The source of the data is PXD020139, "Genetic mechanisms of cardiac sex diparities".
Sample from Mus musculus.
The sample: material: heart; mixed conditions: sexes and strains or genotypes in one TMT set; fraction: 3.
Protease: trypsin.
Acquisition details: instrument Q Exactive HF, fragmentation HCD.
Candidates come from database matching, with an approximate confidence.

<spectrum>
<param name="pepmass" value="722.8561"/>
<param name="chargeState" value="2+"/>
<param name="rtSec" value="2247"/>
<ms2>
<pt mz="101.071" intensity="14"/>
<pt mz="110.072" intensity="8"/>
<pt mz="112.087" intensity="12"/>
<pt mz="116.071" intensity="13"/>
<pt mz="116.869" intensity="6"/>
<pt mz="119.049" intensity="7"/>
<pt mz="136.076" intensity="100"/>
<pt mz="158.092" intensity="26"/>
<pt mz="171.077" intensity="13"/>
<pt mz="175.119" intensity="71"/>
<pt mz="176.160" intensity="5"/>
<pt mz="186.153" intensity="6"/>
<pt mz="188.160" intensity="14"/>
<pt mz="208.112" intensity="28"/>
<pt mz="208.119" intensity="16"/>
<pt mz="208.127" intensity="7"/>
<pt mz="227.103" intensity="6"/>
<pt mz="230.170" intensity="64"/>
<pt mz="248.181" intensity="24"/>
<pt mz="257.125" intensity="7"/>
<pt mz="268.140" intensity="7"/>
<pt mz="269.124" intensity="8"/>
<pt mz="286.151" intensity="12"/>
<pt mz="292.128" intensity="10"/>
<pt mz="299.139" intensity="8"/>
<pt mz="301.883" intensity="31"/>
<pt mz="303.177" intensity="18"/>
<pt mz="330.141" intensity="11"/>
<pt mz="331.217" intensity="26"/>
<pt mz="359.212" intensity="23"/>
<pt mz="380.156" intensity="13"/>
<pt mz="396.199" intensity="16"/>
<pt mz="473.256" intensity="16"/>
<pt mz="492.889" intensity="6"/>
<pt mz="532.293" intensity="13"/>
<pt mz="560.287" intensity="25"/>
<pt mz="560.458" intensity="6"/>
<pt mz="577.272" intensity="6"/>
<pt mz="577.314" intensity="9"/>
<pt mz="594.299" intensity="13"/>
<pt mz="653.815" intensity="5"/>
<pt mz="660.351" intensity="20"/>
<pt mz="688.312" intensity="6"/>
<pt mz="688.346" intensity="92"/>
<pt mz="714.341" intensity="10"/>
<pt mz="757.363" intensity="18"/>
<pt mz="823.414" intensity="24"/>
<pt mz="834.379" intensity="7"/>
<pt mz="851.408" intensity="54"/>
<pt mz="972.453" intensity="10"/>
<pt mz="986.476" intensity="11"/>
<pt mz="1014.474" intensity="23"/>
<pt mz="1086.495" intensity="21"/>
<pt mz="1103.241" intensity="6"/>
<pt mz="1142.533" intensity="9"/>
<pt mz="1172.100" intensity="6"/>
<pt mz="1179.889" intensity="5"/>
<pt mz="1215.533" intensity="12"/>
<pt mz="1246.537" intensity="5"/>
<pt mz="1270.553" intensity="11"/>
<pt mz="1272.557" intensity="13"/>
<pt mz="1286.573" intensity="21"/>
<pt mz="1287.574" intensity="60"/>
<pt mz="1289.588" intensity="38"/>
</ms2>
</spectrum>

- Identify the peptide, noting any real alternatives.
  [+229.1629]-ENSQYYQQR
Chance of being right: 99%

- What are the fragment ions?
  101.071 (immonium Q), 112.087 (immonium R-17), 136.076 (immonium Y), 158.092 (y1-17), 175.119 (y1), 230.170 (intact tag), 257.125 (int. QQ), 286.151 (y2-17), 292.128 (int. QY), 303.177 (y2), 330.141 (int. NSQ), 331.217 (a1), 359.212 (b1), 473.256 (b2), 532.293 (a3), 560.287 (b3), 577.272 (y4-17), 594.299 (y4), 660.351 (a4), 688.346 (b4), 714.341 (prec-17^2), 757.363 (y5), 823.414 (a5), 834.379 (b5-17), 851.408 (b5), 972.453 (y7), 986.476 (a6), 1014.474 (b6), 1086.495 (y8), 1142.533 (b7)

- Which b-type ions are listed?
  b1, b2, b3, b4, b5, b6 and b7.

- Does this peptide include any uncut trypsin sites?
  Zero missed sites.